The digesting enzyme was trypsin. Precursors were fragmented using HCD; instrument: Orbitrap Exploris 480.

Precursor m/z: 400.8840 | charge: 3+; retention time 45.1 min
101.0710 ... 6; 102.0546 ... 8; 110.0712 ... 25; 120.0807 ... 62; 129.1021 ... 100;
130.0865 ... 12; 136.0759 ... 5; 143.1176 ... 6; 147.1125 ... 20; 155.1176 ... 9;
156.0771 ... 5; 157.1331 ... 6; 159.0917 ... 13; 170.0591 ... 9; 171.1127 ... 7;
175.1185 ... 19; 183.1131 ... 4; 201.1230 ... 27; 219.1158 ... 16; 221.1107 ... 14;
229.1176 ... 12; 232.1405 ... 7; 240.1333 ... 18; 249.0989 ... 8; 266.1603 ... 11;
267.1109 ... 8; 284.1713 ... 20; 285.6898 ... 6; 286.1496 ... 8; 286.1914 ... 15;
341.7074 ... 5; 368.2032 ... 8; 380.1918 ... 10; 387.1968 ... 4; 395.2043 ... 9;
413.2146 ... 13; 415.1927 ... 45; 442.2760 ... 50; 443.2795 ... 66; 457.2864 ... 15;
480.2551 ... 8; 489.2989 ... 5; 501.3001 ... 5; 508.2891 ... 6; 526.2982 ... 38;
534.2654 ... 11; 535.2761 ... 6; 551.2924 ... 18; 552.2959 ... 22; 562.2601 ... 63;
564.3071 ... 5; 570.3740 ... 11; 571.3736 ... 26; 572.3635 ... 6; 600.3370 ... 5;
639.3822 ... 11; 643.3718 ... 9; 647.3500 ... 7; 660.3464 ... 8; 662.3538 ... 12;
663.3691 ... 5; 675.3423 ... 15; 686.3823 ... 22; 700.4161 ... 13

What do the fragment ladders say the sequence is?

For precursor m/z 400.8840 and charge 3+: neutral mass 1199.630 Da.

From the C-terminus, the y series, with water plus one proton (19.018) as its origin:
y1 147.1125: +128.0947 = K
y2 284.1713: +137.0588 = H
y3 413.2146: +129.0433 = E
y4 526.2982: +113.0836 = L/I
y5 639.3822: +113.0840 = L/I
Difference between MH+ and the last y ion: 561.26 = a gap that this step does not resolve

The b-ion series, read from the N-terminus, with a start of 1.007 (one proton):
b2 286.1496: +285.1423 = tentatively E + R, or V + W, order unknown
b3 415.1927: +129.0431 = E
b4 562.2601: +147.0674 = F
b5 675.3423: +113.0822 = L/I

From these steps alone: [285.1423 Da]EFLLEHK. L is written for L/I.

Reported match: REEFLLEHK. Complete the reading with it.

The gap of 285.1423 is RE, calculated 285.144.
The whole peptide comes to 1199.630 Da, against 1199.630 measured.

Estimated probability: 99%
Peak annotations: 102.0546 (imm(E)); 110.0712 (imm(H)); 120.0807 (imm(F)); 129.1021 (y1-H2O); 130.0865 (y1-NH3); 147.1125 (y1); 266.1603 (y2-H2O); 284.1713 (y2); 286.1496 (b2); 380.1918 (internal LEH); 387.1968 (a3); 395.2043 (precursor-NH3(3+)); 413.2146 (y3); 415.1927 (b3); 508.2891 (y4-H2O); 526.2982 (y4); 534.2654 (a4); 562.2601 (b4); 639.3822 (y5); 647.3500 (a5); 675.3423 (b5)